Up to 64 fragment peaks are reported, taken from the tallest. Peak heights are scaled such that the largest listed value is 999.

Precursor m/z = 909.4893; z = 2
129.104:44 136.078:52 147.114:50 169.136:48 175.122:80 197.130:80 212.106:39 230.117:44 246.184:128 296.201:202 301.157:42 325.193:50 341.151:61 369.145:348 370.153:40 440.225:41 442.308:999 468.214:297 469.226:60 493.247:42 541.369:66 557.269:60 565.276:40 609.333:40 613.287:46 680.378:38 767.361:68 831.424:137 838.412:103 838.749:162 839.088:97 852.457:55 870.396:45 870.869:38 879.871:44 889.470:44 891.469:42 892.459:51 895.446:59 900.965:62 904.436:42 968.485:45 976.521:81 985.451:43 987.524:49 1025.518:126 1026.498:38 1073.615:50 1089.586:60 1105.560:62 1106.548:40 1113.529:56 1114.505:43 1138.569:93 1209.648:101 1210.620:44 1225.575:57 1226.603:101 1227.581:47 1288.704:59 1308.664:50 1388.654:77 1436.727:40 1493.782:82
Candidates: {"NPLGGAVALGHPLGC[+57.0215]TGAR": 0.99}
Theoretical neutral mass: 1816.9366 Da
Precursor mass error: +15.1 ppm
Backbone bonds with an ion: 11 of 18
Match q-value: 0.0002
Protein match: 3-ketoacyl-CoA thiolase, peroxisomal (ACAA1, P09110)
Organism: Homo sapiens
Measured neutral mass: 1816.964 Da
Cleavage: one end was not made by the enzyme
Order taken from the database: G5-A6, P12-A18
Ion assignments: 831.424 -> y8, 1025.518 -> y10, 1209.648 -> y12, 1138.569 -> y11, 1493.782 -> y16, 175.122 -> y1, 900.965 -> prec-17^2+, 852.457 -> y18^2+, 325.193 -> b3, 1308.664 -> y13, 987.524 -> b11, 968.485 -> y9, 493.247 -> b6-17, 1436.727 -> y15, 609.333 -> b7, 212.106 -> b2, 680.378 -> b8

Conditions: The origin of the sample is Homo sapiens. Conditions of this sample: strain: HK-2; material: cells; treatment: sodium oxalate. Proteins were proteolysed with trypsin. Which instrument and fragmentation? Q Exactive and HCD.